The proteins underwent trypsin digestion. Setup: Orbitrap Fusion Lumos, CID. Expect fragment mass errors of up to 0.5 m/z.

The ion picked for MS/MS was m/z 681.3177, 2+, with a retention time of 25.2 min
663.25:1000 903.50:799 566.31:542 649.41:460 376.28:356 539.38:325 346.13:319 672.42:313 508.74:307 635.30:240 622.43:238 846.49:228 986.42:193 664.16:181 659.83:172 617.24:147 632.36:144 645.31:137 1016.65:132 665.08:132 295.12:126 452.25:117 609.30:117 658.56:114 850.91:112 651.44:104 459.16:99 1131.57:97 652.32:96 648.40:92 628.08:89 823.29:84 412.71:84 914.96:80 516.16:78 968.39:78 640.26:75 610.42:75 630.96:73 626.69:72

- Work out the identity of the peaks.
  376.28 [y1], 539.38 [y2], 846.49 [y4], 903.50 [y5], 452.25 [y5²⁺], 1016.65 [y6], 508.74 [y6²⁺], 1131.57 [y7], 566.31 [y7²⁺], 630.96 [y8²⁺], 346.13 [b3], 459.16 [b4], 516.16 [b5], 823.29 [b7], 986.42 [b8], 968.39 [b8-H2O], 672.42 [precursor-H2O²⁺]

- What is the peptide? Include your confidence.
  TEDLGC(+57.02)M(+15.99)YK(+229.16) (0.99)

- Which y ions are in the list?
  y1, y2, y4, y5, y6, y7 and y8.

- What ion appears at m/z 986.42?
  The peak at m/z 986.42 is assigned to b8, which represents the first 8 residues (TEDLGCMY), charge 1+.